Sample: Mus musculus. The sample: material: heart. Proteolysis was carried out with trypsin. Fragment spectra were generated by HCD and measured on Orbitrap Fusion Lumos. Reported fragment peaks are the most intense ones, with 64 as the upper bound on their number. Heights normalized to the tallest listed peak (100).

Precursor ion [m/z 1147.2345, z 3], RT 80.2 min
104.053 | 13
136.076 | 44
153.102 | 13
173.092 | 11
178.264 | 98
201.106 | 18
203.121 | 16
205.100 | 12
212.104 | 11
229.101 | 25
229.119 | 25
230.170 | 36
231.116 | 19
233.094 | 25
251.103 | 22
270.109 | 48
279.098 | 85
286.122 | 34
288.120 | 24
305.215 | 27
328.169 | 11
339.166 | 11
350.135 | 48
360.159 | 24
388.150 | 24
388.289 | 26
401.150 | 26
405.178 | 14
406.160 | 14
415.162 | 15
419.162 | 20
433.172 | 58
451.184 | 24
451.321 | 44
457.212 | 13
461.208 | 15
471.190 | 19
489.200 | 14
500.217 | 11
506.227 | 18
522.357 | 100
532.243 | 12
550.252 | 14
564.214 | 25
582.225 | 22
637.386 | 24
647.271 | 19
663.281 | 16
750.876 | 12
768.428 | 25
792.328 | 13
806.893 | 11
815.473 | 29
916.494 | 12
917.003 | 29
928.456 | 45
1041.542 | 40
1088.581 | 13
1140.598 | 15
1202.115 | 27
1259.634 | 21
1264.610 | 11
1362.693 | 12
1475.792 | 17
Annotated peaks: y2 = 522.357 | b2 = 279.098 | b4-H2O = 433.172 | int. DAT-H2O = 270.109 | b3 = 350.135 | y5 = 928.456 | immonium Y = 136.076 | y1 = 451.321 | y6 = 1041.542 | y9++ = 815.473 | whole tag = 305.215 | y16++ = 1202.115 | y4 = 768.428 | b5-H2O = 564.214 | int. PM = 229.101 | int. VE = 229.119 | int. TM = 233.094 | y3 = 637.386 | b4 = 451.184 | int. MVE = 360.159 | int. DAT = 288.120 | a2 = 251.103 | b5 = 582.225 | int. DATM = 419.162 | int. MV = 231.116 | int. PM-CO = 201.106 | int. MV-CO = 203.121 | b6-H2O = 663.281 | y7 = 1140.598 | int. TMVE = 461.208 | immonium M = 104.053 | int. PMVE = 457.212 | b7-H2O = 792.328 | y11++ = 916.494 | int. TM-CO = 205.100 | int. NP = 212.104 | int. AT = 173.092 | int. PMV = 328.169
Peptide matches: {"YDATMVEINPMVEDSDGK(+304.21)VLC(+57.02)MDAK(+304.21)": 0.99}
Formula: C134[13C]14H241N31[15N]4O49S4 | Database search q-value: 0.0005 | Protein match: Succinate--CoA ligase [ADP-forming] subunit beta, mitochondrial (Sucla2, Q9Z2I9) | Residues: 250-274 | Organism: Mus musculus | Observed mass: 3438.682 Da